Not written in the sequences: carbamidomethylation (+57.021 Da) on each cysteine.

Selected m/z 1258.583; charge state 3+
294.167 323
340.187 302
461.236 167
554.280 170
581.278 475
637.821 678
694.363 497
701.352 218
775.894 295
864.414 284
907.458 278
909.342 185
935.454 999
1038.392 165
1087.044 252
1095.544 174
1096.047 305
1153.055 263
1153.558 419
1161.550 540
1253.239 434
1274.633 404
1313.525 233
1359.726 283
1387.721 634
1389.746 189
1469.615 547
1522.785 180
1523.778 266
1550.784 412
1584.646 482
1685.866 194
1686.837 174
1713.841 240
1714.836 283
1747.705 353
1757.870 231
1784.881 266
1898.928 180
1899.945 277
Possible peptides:
  RHPYFYAPELLYYANKYNGVFQECCQAEDK (confidence 90%)
Modified residues: only the fixed ones
Monoisotopic mass: 3772.7079 Da
Bonds covered: 14 of 29
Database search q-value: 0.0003
Observed mass: 3772.727 Da
Marked peaks: [(1584.646, "y13"), (1747.705, "y14 +Y"), (294.167, "b2 +RH"), (554.280, "b4 +PY"), (701.352, "b5 +F"), (864.414, "b6 +Y"), (935.454, "b7 +A"), (1161.550, "b9 +PE"), (581.278, "b9(2+)"), (1274.633, "b10 +L"), (637.821, "b10(2+)"), (1387.721, "b11 +L"), (694.363, "b11(2+)"), (1550.784, "b12 +Y"), (775.894, "b12(2+)"), (1713.841, "b13 +Y"), (1784.881, "b14 +A"), (1898.928, "b15 +N"), (1095.544, "b17(2+) +KY"), (1087.044, "b17-NH3(2+)"), (907.458, "a7"), (1359.726, "a11"), (1522.785, "a12"), (340.187, "internal-PEL"), (1096.047, "b17(2+)+i"), (1523.778, "a12+i"), (1714.836, "b13+i"), (1899.945, "b15+i")]

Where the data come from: Sample from Bos taurus. Sample details: material: commercial serum albumin preparation; commercial source: Merck-Sigma; extract: reduced, carbamidomethylated, trypsin digest. Proteins were proteolysed with trypsin. Fragmentation by HCD; spectra measured on Q Exactive.